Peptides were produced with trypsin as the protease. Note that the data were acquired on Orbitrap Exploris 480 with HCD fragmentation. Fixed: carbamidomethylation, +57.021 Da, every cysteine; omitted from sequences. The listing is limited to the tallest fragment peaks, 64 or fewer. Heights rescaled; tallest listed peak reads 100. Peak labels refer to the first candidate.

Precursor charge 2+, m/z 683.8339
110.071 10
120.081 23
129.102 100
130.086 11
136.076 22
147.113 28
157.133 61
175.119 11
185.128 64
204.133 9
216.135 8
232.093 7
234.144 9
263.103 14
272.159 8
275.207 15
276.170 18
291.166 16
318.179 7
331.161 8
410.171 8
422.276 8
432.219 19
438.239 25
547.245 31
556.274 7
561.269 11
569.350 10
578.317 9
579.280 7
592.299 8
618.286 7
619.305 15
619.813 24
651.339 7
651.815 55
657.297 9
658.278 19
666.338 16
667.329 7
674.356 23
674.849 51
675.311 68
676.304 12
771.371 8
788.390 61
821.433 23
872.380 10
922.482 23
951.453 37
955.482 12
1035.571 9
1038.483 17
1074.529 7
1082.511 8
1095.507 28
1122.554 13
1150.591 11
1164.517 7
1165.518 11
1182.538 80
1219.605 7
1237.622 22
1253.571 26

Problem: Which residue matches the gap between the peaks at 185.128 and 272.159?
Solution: Gap 87.031: serine (S), residue mass 87.032.

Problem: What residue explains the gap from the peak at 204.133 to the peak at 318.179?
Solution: It works out to 114.046, which fits asparagine (N) (residue mass 114.043).

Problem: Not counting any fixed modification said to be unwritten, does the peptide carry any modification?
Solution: No, there is none to report.

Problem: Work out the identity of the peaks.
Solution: 147.113: y1 +K, 204.133: y2 +G, 318.179: y3 +N, 432.219: y4 +N, 547.245: y5 +D, 675.311: y6 +Q, 788.390: y7 +L, 951.453: y8 +Y, 1038.483: y9 +S, 1095.507: y10 +G, 1182.538: y11 +S, 1253.571: y12 +A, 185.128: b2 +IA, 272.159: b3 +S, 579.280: b6 +GSY, 129.102: y1-H2O, 130.086: y1-NH3, 657.297: y6-H2O, 658.278: y6-NH3, 771.371: y7-NH3, 1164.517: y11-H2O, 1165.518: y11-NH3, 618.286: y12-H2O++, 561.269: b6-H2O, 674.356: b7-H2O, 157.133: a2, 232.093: SGS internal, 136.076: Imm-Y

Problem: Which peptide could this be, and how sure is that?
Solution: IASGSYLQDNNGK
Match confidence: 99%

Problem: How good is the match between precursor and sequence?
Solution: The computed m/z is 683.8335; the error is therefore +0.6 ppm.

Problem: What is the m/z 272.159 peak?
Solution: m/z 272.159 represents b3, namely the first 3 residues (IAS), charge 1+.

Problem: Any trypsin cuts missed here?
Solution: None.